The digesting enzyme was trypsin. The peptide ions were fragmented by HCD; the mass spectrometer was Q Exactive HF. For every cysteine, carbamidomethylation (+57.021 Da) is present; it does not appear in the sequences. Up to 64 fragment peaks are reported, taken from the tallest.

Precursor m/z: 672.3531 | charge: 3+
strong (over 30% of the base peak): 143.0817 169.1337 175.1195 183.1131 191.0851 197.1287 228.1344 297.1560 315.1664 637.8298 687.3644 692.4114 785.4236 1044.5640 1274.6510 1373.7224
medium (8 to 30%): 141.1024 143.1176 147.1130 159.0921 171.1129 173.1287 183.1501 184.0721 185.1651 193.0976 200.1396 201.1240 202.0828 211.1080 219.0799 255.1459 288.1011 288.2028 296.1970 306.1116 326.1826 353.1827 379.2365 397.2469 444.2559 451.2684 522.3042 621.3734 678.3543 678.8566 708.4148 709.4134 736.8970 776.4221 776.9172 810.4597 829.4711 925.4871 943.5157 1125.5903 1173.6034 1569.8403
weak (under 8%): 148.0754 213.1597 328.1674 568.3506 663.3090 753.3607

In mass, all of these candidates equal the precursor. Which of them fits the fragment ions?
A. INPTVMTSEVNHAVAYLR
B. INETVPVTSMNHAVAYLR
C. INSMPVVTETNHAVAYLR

It's C: INSMPVVTETNHAVAYLR. Count the b and y ions that match: 9 for A, 9 for B and 19 for C.

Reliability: near certain
Peak annotations: y1 at 175.1195; y2 at 288.2028; y3 at 451.2684; y4 at 522.3042; y5 at 621.3734; y6 at 692.4114; y7 at 829.4711; y8 at 943.5157; y9 at 1044.5640; y10 at 1173.6034; y11 at 1274.6510; y11++ at 637.8298; y12 at 1373.7224; y12++ at 687.3644; y13++ at 736.8970; y14 at 1569.8403; y14++ at 785.4236; b2 at 228.1344; b3 at 315.1664; y12-H2O++ at 678.3543; y12-NH3++ at 678.8566; y14-H2O++ at 776.4221; y14-NH3++ at 776.9172; b2-NH3 at 211.1080; b3-H2O at 297.1560; a2 at 200.1396; internal AV-CO at 143.1176; internal PV-CO at 169.1337; internal AV at 171.1129; internal VT-CO at 173.1287; internal VT-H2O at 183.1131; internal NS-H2O at 184.0721; internal SM-CO at 191.0851; internal PV at 197.1287; internal VT at 201.1240; internal NS at 202.0828; internal SM at 219.0799; internal PVV at 296.1970; internal MPV at 328.1674; internal PVVT at 397.2469